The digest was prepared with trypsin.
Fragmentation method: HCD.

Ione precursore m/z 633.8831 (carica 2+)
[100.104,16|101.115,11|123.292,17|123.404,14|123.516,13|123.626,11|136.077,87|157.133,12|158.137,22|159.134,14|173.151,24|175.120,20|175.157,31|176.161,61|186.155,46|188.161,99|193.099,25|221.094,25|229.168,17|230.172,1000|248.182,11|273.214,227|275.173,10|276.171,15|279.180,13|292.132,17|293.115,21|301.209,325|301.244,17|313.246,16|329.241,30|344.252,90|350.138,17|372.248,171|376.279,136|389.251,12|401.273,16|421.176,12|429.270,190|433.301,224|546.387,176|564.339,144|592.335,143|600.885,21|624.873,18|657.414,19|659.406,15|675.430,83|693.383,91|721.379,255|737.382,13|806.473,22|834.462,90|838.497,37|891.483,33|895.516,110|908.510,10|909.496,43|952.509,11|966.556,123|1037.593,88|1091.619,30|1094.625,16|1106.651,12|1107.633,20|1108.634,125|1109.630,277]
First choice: [+229.1629]-AAGYELGK[+229.1629]
How sure: 99%
Explained intensity: 76% | Backbone bonds with an ion: 7 of 7 | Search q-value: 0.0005 | Measured neutral mass: 1265.752 Da
Annotated peaks:
376.279: y1
433.301: y2
546.387: y3
675.430: y4
838.497: y5
895.516: y6
966.556: y7
301.209: b1
372.248: b2
429.270: b3
592.335: b4
721.379: b5
834.462: b6
891.483: b7
657.414: y4-H2O
273.214: a1
344.252: a2
401.273: a3
564.339: a4
693.383: a5
806.473: a6
624.873: prec-H2O^2+
193.099: int GY-CO
221.094: int GY
292.132: int AGY
293.115: int YE
350.138: int GYE
421.176: int AGYE
136.077: imm. Y
230.172: whole tag